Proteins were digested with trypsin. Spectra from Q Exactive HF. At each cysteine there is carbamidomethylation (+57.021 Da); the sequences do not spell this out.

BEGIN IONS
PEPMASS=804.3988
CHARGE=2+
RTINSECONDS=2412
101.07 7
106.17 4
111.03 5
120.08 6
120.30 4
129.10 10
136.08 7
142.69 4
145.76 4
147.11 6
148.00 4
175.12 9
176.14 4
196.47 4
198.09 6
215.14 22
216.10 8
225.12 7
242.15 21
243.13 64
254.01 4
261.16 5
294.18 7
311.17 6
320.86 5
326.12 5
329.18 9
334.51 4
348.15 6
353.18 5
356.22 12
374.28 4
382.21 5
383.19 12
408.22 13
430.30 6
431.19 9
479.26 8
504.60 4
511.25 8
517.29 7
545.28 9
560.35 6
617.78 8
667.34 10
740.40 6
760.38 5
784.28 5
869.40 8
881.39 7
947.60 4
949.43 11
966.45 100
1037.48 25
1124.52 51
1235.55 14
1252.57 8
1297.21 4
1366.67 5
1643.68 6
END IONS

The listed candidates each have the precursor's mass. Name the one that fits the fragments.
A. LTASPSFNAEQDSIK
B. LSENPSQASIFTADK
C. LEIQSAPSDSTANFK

Final answer: C, LEIQSAPSDSTANFK. Matching b and y ions: 2 for A, 1 for B and 12 for C.

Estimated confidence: 99%
Identified fragments: 966.45 y9, 243.13 b2, 1124.52 y11, 1037.48 y10, 215.14 a2, 242.15 internal IQ, 1235.55 y12-NH3, 408.22 y3, 356.22 b3, 949.43 y9-NH3, 667.34 y6, 129.10 y1-H2O, 329.18 internal IQS, 1252.57 y12, 869.40 y8, 617.78 y12-H2O++, 216.10 internal QS, 479.26 y4, 225.12 b2-H2O, 294.18 y2, 101.07 imm. Q, 120.08 imm. F, 147.11 y1, 198.09 internal QS-H2O, 311.17 internal IQS-H2O